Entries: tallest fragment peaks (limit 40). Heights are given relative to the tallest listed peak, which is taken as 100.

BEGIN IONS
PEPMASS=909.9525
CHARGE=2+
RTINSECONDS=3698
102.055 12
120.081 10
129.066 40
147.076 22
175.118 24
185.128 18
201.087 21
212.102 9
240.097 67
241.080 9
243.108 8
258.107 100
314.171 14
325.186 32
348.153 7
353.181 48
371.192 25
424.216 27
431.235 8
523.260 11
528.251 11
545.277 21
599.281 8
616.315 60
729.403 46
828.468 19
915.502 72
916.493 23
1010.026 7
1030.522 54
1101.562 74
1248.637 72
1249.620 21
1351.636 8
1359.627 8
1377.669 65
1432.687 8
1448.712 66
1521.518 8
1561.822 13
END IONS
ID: EQIAEFADSVIANQQR, probability 0.99
Theoretical neutral mass: 1817.8908 Da
Error: -0.2 ppm
Share of listed intensity explained: 82%
Bonds covered: 13 of 15
Order not shown by the fragments: E1-Q2
Identified fragments:
175.118 → y1
431.235 → y3
545.277 → y4
616.315 → y5
729.403 → y6
828.468 → y7
915.502 → y8
1030.522 → y9
1101.562 → y10
1248.637 → y11
1377.669 → y12
1448.712 → y13
258.107 → b2
371.192 → b3
528.251 → y4-NH3
599.281 → y5-NH3
240.097 → b2-H2O
241.080 → b2-NH3
353.181 → b3-H2O
424.216 → b4-H2O
102.055 → a1
185.128 → internal IA
201.087 → internal AE
243.108 → internal NQ
314.171 → internal IAE
348.153 → internal AEF
120.081 → F immonium

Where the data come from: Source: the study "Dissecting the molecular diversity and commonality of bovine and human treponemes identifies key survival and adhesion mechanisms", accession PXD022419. Sample conditions: material: cell pellet. Cleavage enzyme: trypsin. Spectrometer: Q Exactive.